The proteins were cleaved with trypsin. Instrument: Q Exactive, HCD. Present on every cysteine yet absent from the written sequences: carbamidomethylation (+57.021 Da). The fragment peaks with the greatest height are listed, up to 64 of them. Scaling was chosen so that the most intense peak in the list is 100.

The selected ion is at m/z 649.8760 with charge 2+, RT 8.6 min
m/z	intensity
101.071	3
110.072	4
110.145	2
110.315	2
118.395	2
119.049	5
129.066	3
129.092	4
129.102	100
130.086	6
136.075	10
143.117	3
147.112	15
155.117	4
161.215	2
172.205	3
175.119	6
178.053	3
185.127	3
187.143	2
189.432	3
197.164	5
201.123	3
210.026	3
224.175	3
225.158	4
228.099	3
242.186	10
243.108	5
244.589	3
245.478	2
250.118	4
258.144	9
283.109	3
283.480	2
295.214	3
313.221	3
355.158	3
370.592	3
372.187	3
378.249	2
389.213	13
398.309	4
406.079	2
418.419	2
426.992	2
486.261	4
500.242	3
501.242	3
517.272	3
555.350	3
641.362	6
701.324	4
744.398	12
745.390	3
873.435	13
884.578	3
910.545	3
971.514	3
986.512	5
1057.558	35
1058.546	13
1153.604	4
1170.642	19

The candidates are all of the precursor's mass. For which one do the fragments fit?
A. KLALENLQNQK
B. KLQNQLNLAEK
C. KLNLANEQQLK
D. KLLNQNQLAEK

A, KLALENLQNQK.

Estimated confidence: 99%
Fragment assignments:
147.112	y1
389.213	y3
517.272	y4
744.398	y6
873.435	y7
986.512	y8
1057.558	y9
1170.642	y10
242.186	b2
313.221	b3
555.350	b5
910.545	b8
129.102	y1-H2O
130.086	y1-NH3
258.144	y2-NH3
372.187	y3-NH3
500.242	y4-NH3
1153.604	y10-NH3
224.175	b2-H2O
225.158	b2-NH3
295.214	b3-H2O
641.362	parent-NH3²⁺
185.127	internal LA
243.108	internal QN
101.071	Imm-Q